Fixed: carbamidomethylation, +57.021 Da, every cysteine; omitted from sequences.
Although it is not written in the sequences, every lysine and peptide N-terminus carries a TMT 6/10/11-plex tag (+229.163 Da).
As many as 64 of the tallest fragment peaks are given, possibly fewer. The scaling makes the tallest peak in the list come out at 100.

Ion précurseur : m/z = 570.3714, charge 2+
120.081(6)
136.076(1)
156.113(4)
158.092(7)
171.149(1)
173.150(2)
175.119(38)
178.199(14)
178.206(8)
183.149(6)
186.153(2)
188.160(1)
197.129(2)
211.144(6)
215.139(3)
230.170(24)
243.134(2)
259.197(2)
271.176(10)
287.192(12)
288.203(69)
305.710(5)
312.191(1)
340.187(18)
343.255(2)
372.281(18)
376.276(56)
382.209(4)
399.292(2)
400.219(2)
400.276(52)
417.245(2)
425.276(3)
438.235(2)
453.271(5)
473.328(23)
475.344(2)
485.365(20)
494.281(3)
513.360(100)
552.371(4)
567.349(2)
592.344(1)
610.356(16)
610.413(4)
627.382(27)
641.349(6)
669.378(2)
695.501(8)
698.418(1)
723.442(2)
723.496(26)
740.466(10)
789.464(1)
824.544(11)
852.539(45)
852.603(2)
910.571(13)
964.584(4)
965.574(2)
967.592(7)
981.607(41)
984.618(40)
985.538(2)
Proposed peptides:
1. GLIPLEIR 99%
Elemental formula: C50[13C]4H95N12[15N]O13
Theoretical neutral mass: 1138.7277 Da
Mass error: +0.5 ppm
Measured neutral mass: 1138.728 Da
Termini: one end was not made by the enzyme
Order not shown by the fragments: none
Marked peaks: 513.360 [b3] | 288.203 [y2] | 400.276 [b2] | 852.539 [b6] | 175.119 [y1] | 627.382 [y5] | 723.496 [b5] | 230.170 [cleaved tag] | 485.365 [a3] | 340.187 [int PLE] | 372.281 [a2] | 610.356 [y5-17] | 287.192 [b1] | 824.544 [a6] | 271.176 [y2-17] | 740.466 [y6] | 695.501 [a5] | 158.092 [y1-17] | 211.144 [int IP] | 183.149 [int IP-28] | 453.271 [int IPLE] | 610.413 [b4] | 215.139 [int LE-28] | 243.134 [int LE] | 400.219 [y3-17] | 259.197 [a1] | 723.442 [y6-17] | 417.245 [y3]

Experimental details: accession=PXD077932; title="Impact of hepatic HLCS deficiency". Taxon: Mus musculus. The sample: run type: fraction series; material: liver; genotype: Hlcs floxed; time: 24 h fasted; tmt mix: eGFP-injected control and iCre-injected Hlcs liver knockout; fraction: 10. Digestion protease: trypsin. Spectra were acquired by HCD fragmentation; the instrument was Orbitrap Fusion Lumos.